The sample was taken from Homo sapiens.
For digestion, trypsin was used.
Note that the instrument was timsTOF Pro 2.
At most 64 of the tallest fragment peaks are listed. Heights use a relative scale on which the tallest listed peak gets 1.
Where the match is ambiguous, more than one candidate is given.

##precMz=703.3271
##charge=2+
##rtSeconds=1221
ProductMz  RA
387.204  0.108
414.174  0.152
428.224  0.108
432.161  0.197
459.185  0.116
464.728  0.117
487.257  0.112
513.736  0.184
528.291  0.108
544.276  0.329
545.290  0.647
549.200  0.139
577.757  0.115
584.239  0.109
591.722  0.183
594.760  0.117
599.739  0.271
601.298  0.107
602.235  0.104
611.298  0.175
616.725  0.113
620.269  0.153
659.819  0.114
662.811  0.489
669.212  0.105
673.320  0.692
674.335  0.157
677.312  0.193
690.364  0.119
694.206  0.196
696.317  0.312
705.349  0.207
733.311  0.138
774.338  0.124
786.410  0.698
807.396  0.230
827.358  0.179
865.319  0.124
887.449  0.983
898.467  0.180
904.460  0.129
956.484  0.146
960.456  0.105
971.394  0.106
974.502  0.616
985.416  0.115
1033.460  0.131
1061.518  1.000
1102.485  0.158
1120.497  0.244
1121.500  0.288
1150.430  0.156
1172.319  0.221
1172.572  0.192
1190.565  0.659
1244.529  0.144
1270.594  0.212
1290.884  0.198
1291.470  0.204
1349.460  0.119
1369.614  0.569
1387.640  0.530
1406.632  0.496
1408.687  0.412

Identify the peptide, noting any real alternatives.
{"SQESSTLEGGPSAR": "99%"}

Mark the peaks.
y5 487.257, y6 544.276, b6-H2O 602.235, y13^2+ 659.819, y7 673.320, y8 786.410, y9 887.449, y10-H2O 956.484, y10 974.502, y11 1061.518, y12-H2O 1172.572, y12 1190.565

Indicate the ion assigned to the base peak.
m/z 1061.518 is identified as y11, representing the last 11 residues (SSTLEGGPSAR), charge 1+.